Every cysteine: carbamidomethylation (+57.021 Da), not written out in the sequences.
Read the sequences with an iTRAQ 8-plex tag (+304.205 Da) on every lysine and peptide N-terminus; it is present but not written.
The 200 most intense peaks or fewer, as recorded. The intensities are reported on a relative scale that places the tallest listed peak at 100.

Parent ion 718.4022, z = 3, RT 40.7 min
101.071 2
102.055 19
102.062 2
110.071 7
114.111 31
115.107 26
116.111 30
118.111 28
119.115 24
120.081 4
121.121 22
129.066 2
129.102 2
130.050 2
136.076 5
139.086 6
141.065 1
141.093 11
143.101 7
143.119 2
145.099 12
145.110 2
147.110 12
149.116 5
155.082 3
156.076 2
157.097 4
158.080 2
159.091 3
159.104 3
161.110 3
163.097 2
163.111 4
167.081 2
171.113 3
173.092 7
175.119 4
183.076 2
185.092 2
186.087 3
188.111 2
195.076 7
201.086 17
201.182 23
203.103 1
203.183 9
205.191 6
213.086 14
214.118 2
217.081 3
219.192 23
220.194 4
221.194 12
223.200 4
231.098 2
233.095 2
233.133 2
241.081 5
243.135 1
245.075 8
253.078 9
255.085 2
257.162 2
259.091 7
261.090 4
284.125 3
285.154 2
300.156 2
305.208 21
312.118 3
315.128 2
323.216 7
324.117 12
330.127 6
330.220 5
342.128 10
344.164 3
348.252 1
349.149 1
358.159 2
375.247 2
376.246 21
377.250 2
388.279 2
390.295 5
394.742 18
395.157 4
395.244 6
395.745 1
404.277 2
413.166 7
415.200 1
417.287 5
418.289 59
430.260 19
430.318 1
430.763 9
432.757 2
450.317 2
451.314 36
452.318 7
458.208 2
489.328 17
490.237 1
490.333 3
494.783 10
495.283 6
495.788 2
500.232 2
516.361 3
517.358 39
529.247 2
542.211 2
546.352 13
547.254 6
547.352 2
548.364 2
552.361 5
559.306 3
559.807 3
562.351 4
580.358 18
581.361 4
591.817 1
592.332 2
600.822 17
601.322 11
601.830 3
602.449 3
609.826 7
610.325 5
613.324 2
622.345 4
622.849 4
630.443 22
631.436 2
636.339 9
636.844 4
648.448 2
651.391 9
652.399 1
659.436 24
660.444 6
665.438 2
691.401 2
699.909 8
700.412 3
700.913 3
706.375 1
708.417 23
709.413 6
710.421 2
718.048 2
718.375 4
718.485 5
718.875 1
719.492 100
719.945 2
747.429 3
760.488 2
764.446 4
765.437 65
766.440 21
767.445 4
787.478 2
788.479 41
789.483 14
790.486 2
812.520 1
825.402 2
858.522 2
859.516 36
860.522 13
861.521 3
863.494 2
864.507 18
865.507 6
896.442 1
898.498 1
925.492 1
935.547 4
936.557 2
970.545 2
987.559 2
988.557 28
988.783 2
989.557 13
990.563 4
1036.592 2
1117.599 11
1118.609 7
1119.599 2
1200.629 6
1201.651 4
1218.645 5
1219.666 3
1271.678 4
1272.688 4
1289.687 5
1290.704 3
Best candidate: IGEALAQ[+0.9840]Q[+0.9840]ESQIQK
Reliability: low
Not ruled out: IGEALAQ[+0.9840]QESQIQ[+0.9840]K (very low)
Observed mass: 2152.185 Da
Peak labels for the first candidate:
788.479 → b5
451.314 → y1
859.516 → b6
114.111 → reporter ion
116.111 → reporter ion
118.111 → reporter ion
988.557 → b7
115.107 → reporter ion
119.115 → reporter ion
121.121 → reporter ion
102.055 → imm E
789.483 → b5 13C
989.557 → b7 13C
860.522 → b6 13C
1117.599 → b8
452.318 → y1 13C
1118.609 → b8 13C
330.127 → internal AQ[+0.9840]Q[+0.9840]
562.351 → y2-NH3
990.563 → b7 13C2
861.521 → b6 13C2
790.486 → b5 13C2
1036.592 → y6
760.488 → a5
970.545 → b7-H2O
101.071 → imm Q

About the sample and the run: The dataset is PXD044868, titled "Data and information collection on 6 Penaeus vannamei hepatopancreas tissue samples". This one is from Penaeus vannamei. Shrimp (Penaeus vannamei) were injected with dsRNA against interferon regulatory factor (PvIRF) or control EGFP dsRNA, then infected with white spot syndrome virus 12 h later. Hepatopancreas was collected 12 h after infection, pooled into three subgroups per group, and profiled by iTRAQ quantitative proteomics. For digestion, trypsin was used. The peptides were measured on Q Exactive HF.